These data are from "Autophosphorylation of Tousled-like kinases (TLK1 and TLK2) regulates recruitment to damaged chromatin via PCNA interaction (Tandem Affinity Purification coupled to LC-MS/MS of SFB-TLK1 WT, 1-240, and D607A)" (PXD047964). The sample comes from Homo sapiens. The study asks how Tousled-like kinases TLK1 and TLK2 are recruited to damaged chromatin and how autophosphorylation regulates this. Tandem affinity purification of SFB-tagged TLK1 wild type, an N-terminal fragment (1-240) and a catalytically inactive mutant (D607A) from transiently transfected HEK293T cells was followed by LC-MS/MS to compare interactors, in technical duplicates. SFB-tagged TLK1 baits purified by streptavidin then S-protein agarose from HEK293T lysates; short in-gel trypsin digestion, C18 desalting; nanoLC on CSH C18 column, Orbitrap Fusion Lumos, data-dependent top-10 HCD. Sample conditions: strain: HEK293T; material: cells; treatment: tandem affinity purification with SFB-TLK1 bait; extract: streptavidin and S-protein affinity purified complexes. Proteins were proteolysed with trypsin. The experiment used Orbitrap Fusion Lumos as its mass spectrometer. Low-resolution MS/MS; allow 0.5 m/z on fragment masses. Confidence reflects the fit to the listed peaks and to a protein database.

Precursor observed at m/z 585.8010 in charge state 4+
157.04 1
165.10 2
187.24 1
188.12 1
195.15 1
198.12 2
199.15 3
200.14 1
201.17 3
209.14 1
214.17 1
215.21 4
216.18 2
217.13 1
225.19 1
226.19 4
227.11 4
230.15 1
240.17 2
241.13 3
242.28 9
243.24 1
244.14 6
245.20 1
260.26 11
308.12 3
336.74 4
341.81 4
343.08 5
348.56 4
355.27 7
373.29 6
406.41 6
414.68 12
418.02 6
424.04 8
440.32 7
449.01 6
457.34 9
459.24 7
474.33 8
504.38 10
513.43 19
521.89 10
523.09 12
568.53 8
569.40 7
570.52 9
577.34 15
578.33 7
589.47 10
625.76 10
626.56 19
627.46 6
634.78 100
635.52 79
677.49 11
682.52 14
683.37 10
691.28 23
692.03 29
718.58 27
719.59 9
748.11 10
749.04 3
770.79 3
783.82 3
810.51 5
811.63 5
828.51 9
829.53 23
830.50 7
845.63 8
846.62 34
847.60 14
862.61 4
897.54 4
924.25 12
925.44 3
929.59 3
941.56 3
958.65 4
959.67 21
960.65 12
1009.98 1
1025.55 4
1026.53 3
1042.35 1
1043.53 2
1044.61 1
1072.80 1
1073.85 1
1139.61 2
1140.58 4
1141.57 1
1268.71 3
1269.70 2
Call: KPFGHN[Deamidated]QSQQDILQEN[Deamidated]TILK
P(correct): 55%
Alternative assignments: KPFGHNQ[Deamidated]SQQDILQEN[Deamidated]TILK (confidence 30%); something unlisted (confidence 15%)
Too few site-determining ions to place the modification firmly.
Fragment ions (best match): 226.19 is b2 | 242.28 is y2-H2O | 260.26 is y2 | 341.81 is b6++ | 457.34 is y4-NH3 | 474.33 is y4 | 513.43 is b9++ | 568.53 is b10-H2O++ | 577.34 is b10++ | 589.47 is y5 | 634.78 is b11++ | 682.52 is b6 or b12-H2O++ | 691.28 is b12++ | 718.58 is y6 | 719.59 is y6 13C | 748.11 is b13++ | 810.51 is b7 | 828.51 is y7-H2O | 829.53 is y7-NH3 | 830.50 is y7-NH3 13C | 846.62 is y7 | 847.60 is y7 13C | 897.54 is b8 | 941.56 is y8-H2O | 959.67 is y8 | 960.65 is y8 13C | 1025.55 is b9 | 1026.53 is b9 13C | 1268.71 is b11 | 1269.70 is b11 13C